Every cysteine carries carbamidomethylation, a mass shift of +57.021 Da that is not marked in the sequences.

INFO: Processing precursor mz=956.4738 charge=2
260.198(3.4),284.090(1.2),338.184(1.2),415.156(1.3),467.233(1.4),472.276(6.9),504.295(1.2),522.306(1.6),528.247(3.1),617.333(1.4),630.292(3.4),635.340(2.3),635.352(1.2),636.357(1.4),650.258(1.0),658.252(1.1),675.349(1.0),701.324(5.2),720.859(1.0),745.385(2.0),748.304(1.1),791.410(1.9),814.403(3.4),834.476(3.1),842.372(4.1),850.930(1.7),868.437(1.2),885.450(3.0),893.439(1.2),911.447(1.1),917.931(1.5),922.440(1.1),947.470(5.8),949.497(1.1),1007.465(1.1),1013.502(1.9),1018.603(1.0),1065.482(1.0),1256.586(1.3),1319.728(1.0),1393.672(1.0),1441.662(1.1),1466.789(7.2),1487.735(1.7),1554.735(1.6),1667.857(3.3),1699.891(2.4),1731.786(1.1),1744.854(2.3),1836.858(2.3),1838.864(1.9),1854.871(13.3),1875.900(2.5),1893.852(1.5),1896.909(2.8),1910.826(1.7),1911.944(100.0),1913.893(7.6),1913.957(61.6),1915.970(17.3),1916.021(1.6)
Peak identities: prec = 1911.944 | y13 = 1466.789 | y4 = 472.276 | prec-18(2+) = 947.470 | b12-18(2+) = 630.292 | y2 = 260.198 | y7 = 834.476 | y5 = 635.340 | y14(2+) = 791.410 | y5-18 = 617.333 | y9 = 1018.603 | y12 = 1319.728
Interpretation: ENSN(deam)FTAELAAKYPDIK, 65% / EN(deam)SNFTAELAAKYPDIK, 20% / ENSNFTAELAAKYPDIK via the M+1 peak, 5%

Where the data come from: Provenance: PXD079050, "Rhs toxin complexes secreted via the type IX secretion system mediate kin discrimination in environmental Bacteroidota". Sample origin: Chryseobacterium nematophagum. Sample conditions: material: culture supernatant (secreted proteins); genotype: wild type; time: overnight culture; extract: TCA precipitation. The digestion used trypsin. Source instrument: timsTOF HT.